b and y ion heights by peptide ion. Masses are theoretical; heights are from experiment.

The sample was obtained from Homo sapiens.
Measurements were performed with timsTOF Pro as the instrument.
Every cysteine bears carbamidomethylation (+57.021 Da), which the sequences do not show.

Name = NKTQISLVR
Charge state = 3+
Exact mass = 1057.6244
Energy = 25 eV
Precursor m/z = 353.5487
idx	M/Z	rel. int. (%)	assignment
1	243.145	49	b2
2	274.187	54	y2
3	344.193	22	b3
4	387.271	62	y3
5	472.251	43	b4
6	474.303	100	y4
7	585.336	29	b5
8	587.388	96	y5
9	715.446	38	y6
10	816.494	21	y7

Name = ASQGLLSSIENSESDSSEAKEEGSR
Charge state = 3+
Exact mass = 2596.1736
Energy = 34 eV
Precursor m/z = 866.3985
idx	M/Z	rel. int. (%)	assignment
1	344.156	56	b4
2	353.180	69	y6 2+
3	457.241	8	b5
4	570.325	33	b6
5	577.258	28	y5
6	641.281	85	y12 2+
7	657.357	29	b7
8	705.803	72	y13 2+
9	744.389	60	b8
10	749.319	73	y14 2+
11	776.390	42	y7
12	806.340	92	y15 2+
13	870.861	84	y16 2+
14	927.403	47	y17 2+
15	970.919	100	y18 2+
16	992.464	36	y9
17	1014.435	48	y19 2+
18	1070.977	75	y20 2+
19	1127.520	60	y21 2+
20	1156.030	85	y22 2+
21	1316.633	37	b13

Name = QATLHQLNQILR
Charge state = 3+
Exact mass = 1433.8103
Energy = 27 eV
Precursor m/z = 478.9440
idx	M/Z	rel. int. (%)	assignment
1	288.203	36	y2
2	401.287	28	y3
3	529.346	43	y4
4	551.294	30	b5
5	567.841	66	y9 2+
6	643.389	100	y5
7	653.883	48	y11 2+
8	679.352	23	b6
9	756.473	43	y6
10	884.531	60	y7
11	1021.590	10	y8

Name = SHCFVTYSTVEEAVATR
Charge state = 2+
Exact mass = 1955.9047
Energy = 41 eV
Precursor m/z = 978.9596
idx	M/Z	rel. int. (%)	assignment
1	347.204	36	y3
2	385.129	35	b3
3	517.309	25	y5
4	532.197	100	b4
5	631.266	50	b5
6	646.352	30	y6
7	732.313	33	b6
8	775.394	29	y7
9	874.463	32	y8
10	895.377	30	b7
11	975.511	25	y9
12	1062.543	16	y10
13	1083.456	28	b9
14	1225.606	11	y11
15	1326.654	39	y12
16	1425.722	29	y13
17	1572.790	23	y14

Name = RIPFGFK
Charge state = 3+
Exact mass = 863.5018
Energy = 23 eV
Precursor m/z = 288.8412
idx	M/Z	rel. int. (%)	assignment
1	270.192	63	b2
2	294.181	89	y2
3	351.203	100	y3
4	498.271	78	y4
5	595.324	93	y5